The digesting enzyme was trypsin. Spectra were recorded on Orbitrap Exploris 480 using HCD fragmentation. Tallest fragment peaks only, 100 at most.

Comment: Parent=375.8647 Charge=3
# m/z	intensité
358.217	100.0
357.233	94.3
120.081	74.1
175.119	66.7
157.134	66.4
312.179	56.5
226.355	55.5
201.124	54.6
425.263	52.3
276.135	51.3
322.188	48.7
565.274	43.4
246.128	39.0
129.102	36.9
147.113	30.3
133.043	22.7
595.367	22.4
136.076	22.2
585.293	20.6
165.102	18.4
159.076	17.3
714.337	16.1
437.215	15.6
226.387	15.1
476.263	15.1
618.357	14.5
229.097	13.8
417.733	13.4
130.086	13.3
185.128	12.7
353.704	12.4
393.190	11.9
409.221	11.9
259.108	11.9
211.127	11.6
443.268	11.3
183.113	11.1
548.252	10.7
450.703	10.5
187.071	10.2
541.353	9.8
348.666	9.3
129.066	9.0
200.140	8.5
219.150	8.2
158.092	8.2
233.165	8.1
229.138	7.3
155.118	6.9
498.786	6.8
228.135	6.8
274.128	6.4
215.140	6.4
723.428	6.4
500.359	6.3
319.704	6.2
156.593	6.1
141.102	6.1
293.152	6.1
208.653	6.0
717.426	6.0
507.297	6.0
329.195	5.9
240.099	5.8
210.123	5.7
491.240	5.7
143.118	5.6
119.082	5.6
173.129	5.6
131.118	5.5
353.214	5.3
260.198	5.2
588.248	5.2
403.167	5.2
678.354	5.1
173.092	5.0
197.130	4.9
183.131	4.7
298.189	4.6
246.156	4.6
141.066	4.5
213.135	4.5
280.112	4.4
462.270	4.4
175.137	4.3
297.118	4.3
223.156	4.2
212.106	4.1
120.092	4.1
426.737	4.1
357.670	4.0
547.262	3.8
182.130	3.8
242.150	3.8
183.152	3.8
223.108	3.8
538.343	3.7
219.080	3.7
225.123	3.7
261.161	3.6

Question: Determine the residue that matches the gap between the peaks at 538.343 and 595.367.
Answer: Gap 57.024: glycine (G), residue mass 57.021.

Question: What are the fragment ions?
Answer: 175.119 is y(1), 312.179 is y(2), 156.593 is y(2)²⁺, 425.263 is y(3), 213.135 is y(3)²⁺, 538.343 is y(4), 595.367 is y(5), 298.189 is y(5)²⁺, 723.428 is y(6), 426.737 is y(7)²⁺, 403.167 is b(3), 588.248 is b(5), 158.092 is y(1)-NH3, 261.161 is y(4)-NH3²⁺, 353.704 is y(6)-NH3²⁺, 417.733 is y(7)-H2O²⁺, 133.043 is a(1), 246.128 is a(2)

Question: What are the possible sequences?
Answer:
1. C[Carbamidomethyl]LEQGLIHR: firm

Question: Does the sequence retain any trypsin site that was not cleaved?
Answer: There are none.